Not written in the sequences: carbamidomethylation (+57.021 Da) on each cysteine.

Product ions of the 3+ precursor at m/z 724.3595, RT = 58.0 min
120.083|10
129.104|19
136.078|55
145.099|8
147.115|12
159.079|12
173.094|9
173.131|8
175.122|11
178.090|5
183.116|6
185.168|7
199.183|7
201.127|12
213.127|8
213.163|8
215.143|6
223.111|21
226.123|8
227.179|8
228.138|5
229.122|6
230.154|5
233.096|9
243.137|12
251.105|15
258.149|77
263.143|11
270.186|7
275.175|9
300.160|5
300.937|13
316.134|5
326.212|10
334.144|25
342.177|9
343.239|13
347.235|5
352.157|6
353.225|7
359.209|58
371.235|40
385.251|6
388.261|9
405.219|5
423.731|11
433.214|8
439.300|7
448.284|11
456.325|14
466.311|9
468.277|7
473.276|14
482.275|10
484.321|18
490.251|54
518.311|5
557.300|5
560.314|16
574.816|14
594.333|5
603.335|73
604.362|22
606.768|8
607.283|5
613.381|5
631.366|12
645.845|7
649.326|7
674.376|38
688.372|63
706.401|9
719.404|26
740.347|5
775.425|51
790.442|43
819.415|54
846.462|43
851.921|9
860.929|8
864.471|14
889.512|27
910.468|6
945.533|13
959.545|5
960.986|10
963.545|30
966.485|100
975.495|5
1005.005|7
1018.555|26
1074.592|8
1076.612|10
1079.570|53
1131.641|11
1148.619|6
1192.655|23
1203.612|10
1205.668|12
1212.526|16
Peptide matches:
- YSTVEEMKEDIATALMPSR (confidence 0.99)
Formula: C92H151N23O33S2
Calculated mass: 2170.0286 Da
Matched intensity: 33%
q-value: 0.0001
Observed mass: 2170.057 Da
Stretches of unproven order: Y1-S2, E5-K8, E9-D10, P17-S18
Peaks accounted for: 136.078 imm Y, 175.122 y1, 223.111 a2, 233.096 b2-18, 251.105 b2, 300.160 int(DIA), 334.144 b3-18, 352.157 b3, 359.209 y3, 423.731 y8(2+), 433.214 b4-18, 490.251 y4, 603.335 y5, 606.768 b10(2+), 674.376 y6, 740.347 b13-18(2+), 775.425 y7, 846.462 y8, 851.921 y15-18(2+), 860.929 y15(2+), 910.468 y16(2+), 959.545 y9, 960.986 y17(2+), 1203.612 y11, 1212.526 b10

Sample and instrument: Sample conditions: material: bacterial cells; medium: meat simulation medium; time: exponential growth phase. The proteins were cleaved with trypsin. How were the spectra acquired? On Q Exactive HF-X, using HCD.